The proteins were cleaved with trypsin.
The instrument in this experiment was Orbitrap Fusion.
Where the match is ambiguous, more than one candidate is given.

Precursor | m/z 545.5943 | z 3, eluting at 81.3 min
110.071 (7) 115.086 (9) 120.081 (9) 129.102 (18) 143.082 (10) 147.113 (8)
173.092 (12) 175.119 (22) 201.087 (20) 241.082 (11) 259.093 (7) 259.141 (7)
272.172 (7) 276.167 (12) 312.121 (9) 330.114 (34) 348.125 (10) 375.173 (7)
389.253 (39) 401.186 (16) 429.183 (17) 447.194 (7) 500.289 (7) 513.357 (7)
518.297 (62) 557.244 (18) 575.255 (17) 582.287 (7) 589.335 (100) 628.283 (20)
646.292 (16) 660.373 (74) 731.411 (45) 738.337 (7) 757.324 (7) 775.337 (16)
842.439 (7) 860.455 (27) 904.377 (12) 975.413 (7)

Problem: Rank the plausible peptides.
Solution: EAM[Oxidation]VQAEEAAAEITR
Probability correct: 99%
Close rivals: n/a

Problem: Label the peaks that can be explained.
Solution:
175.119,y1
276.167,y2
389.253,y3
518.297,y4
589.335,y5
660.373,y6
731.411,y7
860.455,y8
201.087,b2
348.125,b3
447.194,b4
575.255,b5
646.292,b6
775.337,b7
904.377,b8
975.413,b9
259.141,y2-NH3
500.289,y4-H2O
842.439,y8-H2O
330.114,b3-H2O
429.183,b4-H2O
557.244,b5-H2O
628.283,b6-H2O
757.324,b7-H2O
173.092,a2
115.086,internal AA-CO
143.082,internal AA
241.082,internal EE-H2O
259.093,internal EE
375.173,internal M[Oxidation]VQ

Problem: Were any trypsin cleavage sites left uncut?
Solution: No missed cleavages.

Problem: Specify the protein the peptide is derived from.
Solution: Nucleolar protein 56 (NOP56, O00567), residues 423 to 437.

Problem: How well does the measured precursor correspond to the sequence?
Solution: The theoretical m/z is 545.5945, which gives an error of -0.4 ppm.

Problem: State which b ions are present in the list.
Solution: b2, b3, b4, b5, b6, b7, b8 and b9.